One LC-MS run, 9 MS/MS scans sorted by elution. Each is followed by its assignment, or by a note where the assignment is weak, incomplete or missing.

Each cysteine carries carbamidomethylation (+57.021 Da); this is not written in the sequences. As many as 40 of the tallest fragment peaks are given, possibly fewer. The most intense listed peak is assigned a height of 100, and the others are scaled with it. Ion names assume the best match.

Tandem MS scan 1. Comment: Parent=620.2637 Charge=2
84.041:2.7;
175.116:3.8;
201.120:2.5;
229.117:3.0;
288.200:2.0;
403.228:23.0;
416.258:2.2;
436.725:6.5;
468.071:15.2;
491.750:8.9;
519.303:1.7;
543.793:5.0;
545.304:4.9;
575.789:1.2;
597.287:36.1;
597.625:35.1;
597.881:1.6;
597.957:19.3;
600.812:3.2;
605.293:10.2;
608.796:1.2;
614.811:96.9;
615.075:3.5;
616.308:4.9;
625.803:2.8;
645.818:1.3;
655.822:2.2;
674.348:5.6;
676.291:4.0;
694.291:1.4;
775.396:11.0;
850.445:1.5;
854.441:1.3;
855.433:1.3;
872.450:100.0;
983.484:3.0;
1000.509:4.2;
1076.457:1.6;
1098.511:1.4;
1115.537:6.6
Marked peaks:
ion	m/z
y1 +R	175.116
y6	676.291
y10	1076.457
Call: YGDDLGADEER
Posterior probability: 0.90
Runners-up: none in contention
Precursor mass error: +6.2 ppm; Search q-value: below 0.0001

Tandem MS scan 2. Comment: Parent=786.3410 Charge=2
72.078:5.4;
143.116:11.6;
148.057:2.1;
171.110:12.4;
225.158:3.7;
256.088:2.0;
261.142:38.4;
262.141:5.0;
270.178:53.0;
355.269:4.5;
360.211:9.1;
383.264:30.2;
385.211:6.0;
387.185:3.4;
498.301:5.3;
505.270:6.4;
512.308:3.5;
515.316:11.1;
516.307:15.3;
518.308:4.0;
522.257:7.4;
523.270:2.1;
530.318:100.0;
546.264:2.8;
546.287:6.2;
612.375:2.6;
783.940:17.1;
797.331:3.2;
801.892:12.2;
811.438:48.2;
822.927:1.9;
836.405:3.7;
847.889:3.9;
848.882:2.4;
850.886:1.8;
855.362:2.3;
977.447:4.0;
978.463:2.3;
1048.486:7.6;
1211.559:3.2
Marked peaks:
ion	m/z
y9	977.447
y10 +A	1048.486
y11 +Y	1211.559
b3-H2O	256.088
imm. V	72.078
Call: DSASYANADSMANVR
Posterior probability: 0.60
Runners-up: none in contention

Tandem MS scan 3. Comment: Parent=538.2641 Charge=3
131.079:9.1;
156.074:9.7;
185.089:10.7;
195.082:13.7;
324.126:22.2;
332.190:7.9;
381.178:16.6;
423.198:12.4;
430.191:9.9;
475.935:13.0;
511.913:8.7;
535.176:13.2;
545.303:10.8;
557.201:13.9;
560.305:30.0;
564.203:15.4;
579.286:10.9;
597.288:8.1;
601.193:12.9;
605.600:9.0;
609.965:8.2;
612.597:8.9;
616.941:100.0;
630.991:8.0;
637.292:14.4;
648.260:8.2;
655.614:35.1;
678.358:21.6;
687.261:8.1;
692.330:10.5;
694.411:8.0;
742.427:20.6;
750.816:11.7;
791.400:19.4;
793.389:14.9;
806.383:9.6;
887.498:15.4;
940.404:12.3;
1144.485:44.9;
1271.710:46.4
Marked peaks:
ion	m/z
y3 +ANK	332.190
y5 +EV	560.305
b7	940.404
b3-H2O(2+)	185.089
Call: KEEFYDQIEVANK
Posterior probability: 0.90
Runners-up: none in contention
Precursor mass error: -4.7 ppm; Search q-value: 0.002

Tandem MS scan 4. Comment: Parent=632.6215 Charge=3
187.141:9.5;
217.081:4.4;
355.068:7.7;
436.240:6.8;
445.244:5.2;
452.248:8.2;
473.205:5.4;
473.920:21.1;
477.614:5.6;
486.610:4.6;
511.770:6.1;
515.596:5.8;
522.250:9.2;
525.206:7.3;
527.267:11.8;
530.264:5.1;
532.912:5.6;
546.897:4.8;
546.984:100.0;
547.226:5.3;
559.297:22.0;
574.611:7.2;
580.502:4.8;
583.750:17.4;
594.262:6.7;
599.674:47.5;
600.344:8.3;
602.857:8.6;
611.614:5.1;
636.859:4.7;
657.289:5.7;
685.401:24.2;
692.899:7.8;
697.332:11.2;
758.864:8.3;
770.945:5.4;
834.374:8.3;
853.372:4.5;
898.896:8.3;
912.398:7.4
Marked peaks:
ion	m/z
y4	452.248
y9(2+)	522.250
y14(2+)	834.374
y15(2+) +E	898.896
b7	853.372
b10(2+) +PTD	583.750
b11(2+) +F	657.289
Call: VEDEKHDPTDFMAAYK
Posterior probability: 0.90
Runners-up: none in contention
Precursor mass error: +1.0 ppm; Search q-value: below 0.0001

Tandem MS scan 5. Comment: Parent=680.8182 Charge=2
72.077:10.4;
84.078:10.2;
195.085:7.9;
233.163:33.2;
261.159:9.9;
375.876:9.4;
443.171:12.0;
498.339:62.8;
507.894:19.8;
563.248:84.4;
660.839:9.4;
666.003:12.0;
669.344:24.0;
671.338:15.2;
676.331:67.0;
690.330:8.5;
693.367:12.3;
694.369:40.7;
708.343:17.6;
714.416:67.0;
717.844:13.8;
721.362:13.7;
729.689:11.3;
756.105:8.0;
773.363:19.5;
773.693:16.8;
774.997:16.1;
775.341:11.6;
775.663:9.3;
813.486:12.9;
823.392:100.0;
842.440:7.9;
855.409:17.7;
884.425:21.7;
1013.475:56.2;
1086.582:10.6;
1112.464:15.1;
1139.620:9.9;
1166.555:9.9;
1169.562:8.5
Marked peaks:
ion	m/z
y5	693.367
y9	1166.555
b2 +GH	195.085
y5-NH3	676.331
Call: GHQVMDFIEER
Posterior probability: 0.60
Runners-up: none in contention

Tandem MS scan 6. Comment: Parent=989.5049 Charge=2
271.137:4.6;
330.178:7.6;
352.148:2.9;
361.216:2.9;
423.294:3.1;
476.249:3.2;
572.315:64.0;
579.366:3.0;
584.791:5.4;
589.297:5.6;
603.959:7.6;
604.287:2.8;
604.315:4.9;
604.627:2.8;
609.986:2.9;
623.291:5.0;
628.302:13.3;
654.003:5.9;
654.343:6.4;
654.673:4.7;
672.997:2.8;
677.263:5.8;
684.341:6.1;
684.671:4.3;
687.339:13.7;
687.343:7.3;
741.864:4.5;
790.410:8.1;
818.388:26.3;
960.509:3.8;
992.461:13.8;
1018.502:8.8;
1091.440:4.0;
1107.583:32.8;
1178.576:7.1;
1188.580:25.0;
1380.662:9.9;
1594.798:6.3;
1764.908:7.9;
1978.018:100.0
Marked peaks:
ion	m/z
y10	992.461
y13 +PYK	1380.662
y15 +IT	1594.798
y17 +GI	1764.908
b3 +VNG	271.137
prec	1978.018
Call: VNGIITPYKPMSMEAAAGK
Posterior probability: 0.90
Runners-up: none in contention
Precursor mass error: -5.6 ppm; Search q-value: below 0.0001

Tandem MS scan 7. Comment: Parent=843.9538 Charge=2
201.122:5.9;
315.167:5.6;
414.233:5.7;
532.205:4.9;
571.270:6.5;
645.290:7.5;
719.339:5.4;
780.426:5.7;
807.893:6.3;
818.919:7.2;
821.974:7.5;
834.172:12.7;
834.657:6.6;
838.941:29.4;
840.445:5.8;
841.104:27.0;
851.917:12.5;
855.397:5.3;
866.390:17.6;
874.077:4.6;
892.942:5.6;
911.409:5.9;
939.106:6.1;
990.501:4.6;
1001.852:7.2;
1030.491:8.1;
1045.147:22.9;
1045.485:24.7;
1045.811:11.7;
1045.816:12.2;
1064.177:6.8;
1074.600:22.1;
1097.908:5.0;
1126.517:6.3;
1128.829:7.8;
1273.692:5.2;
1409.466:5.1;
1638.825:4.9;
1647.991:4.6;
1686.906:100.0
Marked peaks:
ion	m/z
y7	719.339
y10 +ASL	990.501
y13 +IGI	1273.692
b3 +NSI	315.167
b4 +V	414.233
prec	1686.906
Call: NSIVIGIASLPMASEGK
Posterior probability: 0.90
Runners-up: none in contention
Precursor mass error: -5.4 ppm; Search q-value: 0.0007

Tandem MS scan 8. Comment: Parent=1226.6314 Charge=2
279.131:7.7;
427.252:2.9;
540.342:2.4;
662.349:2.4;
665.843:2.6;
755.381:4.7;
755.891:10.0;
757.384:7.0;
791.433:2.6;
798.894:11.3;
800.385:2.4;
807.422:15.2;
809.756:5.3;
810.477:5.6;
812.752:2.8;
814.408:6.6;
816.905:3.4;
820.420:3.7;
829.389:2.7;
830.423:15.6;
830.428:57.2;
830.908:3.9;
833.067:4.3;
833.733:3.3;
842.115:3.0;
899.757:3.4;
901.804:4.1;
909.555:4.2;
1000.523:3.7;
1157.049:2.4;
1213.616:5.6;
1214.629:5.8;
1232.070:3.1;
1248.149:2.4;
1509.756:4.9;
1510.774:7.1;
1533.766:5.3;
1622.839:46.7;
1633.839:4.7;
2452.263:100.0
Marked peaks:
ion	m/z
y6	662.349
y8 +PA	830.428
y10 +GI	1000.523
b7	810.477
b8 +V	909.555
b14	1509.756
b15 +I	1622.839
prec	2452.263
Call: IPIFPEIVQNGDEGIPAVEASEK
Posterior probability: 0.90
Runners-up: none in contention
Precursor mass error: -2.1 ppm; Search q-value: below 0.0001

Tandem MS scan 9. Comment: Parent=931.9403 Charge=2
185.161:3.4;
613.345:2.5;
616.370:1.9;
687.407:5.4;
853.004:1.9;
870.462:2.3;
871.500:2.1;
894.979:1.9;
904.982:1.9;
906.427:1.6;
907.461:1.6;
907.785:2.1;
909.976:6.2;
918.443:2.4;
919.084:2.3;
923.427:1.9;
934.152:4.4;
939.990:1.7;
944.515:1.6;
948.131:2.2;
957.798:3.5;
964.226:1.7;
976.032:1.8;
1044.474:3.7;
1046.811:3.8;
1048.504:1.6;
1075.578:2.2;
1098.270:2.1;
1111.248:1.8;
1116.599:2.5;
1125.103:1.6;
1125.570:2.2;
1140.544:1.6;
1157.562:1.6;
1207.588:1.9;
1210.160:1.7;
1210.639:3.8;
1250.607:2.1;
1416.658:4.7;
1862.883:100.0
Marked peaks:
ion	m/z
y10	1140.544
y12 +FE	1416.658
prec-NH3(2+)	923.427
Call: EVAFFETAESLFTDEK
Posterior probability: 0.60
Runners-up: none in contention

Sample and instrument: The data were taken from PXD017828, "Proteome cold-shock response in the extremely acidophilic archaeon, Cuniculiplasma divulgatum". Organism(s): Cuniculiplasma divulgatum. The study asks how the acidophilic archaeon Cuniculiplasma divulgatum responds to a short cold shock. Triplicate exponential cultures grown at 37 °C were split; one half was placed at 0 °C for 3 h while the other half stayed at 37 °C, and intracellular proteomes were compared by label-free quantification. Protease: trypsin.